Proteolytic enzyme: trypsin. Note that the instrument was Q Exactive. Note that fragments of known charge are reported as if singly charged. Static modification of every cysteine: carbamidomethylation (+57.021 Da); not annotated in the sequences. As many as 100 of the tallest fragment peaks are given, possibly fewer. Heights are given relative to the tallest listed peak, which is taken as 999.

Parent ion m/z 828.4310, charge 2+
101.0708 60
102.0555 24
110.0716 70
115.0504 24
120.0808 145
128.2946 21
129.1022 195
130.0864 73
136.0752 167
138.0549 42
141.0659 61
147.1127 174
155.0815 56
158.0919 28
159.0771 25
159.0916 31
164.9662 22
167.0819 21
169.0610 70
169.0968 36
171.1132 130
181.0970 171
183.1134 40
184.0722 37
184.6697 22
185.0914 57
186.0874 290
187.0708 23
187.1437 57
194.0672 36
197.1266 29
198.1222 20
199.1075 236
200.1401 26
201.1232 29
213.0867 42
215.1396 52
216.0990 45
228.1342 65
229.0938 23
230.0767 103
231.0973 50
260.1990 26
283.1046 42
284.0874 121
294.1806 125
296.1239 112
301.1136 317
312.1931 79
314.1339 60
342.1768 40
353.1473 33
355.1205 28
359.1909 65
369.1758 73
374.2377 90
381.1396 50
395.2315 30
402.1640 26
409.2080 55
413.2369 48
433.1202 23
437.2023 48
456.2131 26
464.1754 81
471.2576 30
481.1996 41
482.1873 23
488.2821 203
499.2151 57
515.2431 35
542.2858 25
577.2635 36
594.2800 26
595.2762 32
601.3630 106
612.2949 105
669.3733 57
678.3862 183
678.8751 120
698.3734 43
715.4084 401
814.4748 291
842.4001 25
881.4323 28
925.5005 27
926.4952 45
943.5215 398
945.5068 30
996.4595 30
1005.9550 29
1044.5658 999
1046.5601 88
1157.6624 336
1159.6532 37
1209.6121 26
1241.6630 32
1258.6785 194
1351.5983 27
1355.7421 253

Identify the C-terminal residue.
That is lysine (K).

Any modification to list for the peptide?
No modifications to list.

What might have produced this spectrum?
ANDPTLTEVNLNNIK
Chance of being right: 99%

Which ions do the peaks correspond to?
y_1 +K at 147.1127, y_2 +I at 260.1990, y_3 +N at 374.2377, y_4 +N at 488.2821, y_5 +L at 601.3630, y_6 +N at 715.4084, y_7 +V at 814.4748, y_8 +E at 943.5215, y_9 +T at 1044.5658, y_10 +L at 1157.6624, y_11 +T at 1258.6785, y_12 +P at 1355.7421, y_12++ at 678.3862, b_2 +AN at 186.0874, b_3 +D at 301.1136, b_5 +PT at 499.2151, b_6 +L at 612.2949, b_8 +TE at 842.4001, y_1-H2O at 129.1022, y_1-NH3 at 130.0864, y_4-NH3 at 471.2576, y_6-NH3 at 698.3734, y_8-H2O at 925.5005, y_8-NH3 at 926.4952, y_11-NH3 at 1241.6630, y_12-H2O++ at 669.3733, b_2-NH3 at 169.0610, b_3-H2O at 283.1046, b_3-NH3 at 284.0874, b_4-NH3 at 381.1396, b_5-H2O at 481.1996, b_5-NH3 at 482.1873, b_6-H2O at 594.2800, b_6-NH3 at 595.2762, a_2 at 158.0919, int. PT-CO at 171.1132, int. PT-H2O at 181.0970, int. DP-CO at 185.0914, int. TL-CO at 187.1437, int. TL-H2O at 197.1266, int. PT at 199.1075, int. NL-CO at 200.1401, int. DP at 213.0867, int. TL at 215.1396, int. NL at 228.1342, int. NN at 229.0938, int. ND at 230.0767, int. TE at 231.0973, int. PTL-H2O at 294.1806, int. DPT-H2O at 296.1239, int. PTL at 312.1931, int. DPT at 314.1339, int. NLN at 342.1768, int. PTLT at 413.2369, immonium E at 102.0555